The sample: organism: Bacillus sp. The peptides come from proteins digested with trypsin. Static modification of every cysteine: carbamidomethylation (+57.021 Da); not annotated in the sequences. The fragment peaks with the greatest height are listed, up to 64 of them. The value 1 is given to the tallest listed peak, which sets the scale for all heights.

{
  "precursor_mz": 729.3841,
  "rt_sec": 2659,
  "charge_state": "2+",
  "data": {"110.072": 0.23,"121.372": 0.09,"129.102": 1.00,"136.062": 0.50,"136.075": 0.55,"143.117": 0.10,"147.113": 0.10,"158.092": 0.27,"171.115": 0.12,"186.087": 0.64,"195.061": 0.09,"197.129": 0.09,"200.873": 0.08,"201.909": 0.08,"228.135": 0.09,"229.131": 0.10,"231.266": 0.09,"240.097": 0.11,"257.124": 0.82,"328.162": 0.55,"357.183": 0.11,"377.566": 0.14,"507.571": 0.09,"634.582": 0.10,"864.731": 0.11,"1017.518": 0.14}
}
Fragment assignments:
| m/z | ion |
|---|---|
| 147.113 | y1+ |
| 1017.518 | y10+ |
| 186.087 | b2+ |
| 257.124 | b3+ |
| 328.162 | b4+ |
| 129.102 | y1-H2O+ |
| 240.097 | b3-NH3+ |
| 158.092 | a2+ |
| 229.131 | a3+ |
| 228.135 | internal-VQ |
Proposed sequence: NAAAIVQESGADALK
How sure: 90%
Modified residues: none | Chemical formula: C61H104N18O23 | Error: +1.0 ppm | Cleavages seen: 5 of 14 | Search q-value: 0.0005 | Observed mass: 1456.754 Da | Residues whose order the peaks leave open: N1-A2, V6-L14